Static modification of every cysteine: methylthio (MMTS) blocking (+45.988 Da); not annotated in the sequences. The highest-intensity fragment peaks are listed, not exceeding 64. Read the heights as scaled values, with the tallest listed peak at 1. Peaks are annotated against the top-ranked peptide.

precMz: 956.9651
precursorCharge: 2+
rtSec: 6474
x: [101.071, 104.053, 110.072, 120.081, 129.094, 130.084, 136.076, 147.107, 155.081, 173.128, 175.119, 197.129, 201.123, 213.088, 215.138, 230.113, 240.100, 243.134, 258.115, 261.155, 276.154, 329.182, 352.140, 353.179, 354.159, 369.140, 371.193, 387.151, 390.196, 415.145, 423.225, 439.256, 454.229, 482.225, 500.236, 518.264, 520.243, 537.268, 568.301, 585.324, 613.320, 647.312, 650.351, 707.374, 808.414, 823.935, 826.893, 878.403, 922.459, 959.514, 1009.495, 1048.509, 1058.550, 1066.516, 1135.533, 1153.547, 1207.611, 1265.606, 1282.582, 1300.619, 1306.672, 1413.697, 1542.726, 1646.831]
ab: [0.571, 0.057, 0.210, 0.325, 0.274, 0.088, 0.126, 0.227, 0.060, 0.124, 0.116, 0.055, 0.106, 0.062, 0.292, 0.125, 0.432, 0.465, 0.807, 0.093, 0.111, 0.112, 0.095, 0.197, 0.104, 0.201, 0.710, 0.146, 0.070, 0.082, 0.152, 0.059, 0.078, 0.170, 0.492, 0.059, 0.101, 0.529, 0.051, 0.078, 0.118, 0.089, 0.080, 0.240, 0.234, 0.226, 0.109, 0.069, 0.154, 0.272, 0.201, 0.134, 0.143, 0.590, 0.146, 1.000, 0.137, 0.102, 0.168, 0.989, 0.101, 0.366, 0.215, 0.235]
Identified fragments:
101.071 Q immonium
120.081 F immonium
130.084 y1-NH3
215.138 a2
243.134 b2
276.154 y2
353.179 b3-H2O
369.140 int EQE-H2O
371.193 b3
387.151 int EQE
423.225 y3
482.225 b4-H2O
500.236 b4
518.264 int QELF
520.243 y4-NH3
537.268 y4
585.324 a5
613.320 b5
650.351 y5
707.374 y6
808.414 y7
826.893 y15-H2O^2+
922.459 y8
1009.495 y9
1048.509 y10-H2O
1066.516 y10
1135.533 y11-H2O
1153.547 y11
1300.619 y12
1413.697 y13
Likeliest peptide: LEQELFSGSNTGINFEK
Estimated probability: 0.99
Modified residues: none | Precursor error: -3.0 ppm | Explained intensity: 63% | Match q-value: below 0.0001 | Measured neutral mass: 1911.916 Da | Order not shown by the fragments: L1-E2, E16-K17

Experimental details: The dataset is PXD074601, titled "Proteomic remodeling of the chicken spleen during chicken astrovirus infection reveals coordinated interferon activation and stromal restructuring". The biological material was derived from Gallus gallus. Conditions of this sample: strain: specific-pathogen-free White Leghorn; material: spleen; time: 4 days post-infection. Digestion enzyme: trypsin. The spectra were recorded on Q Exactive.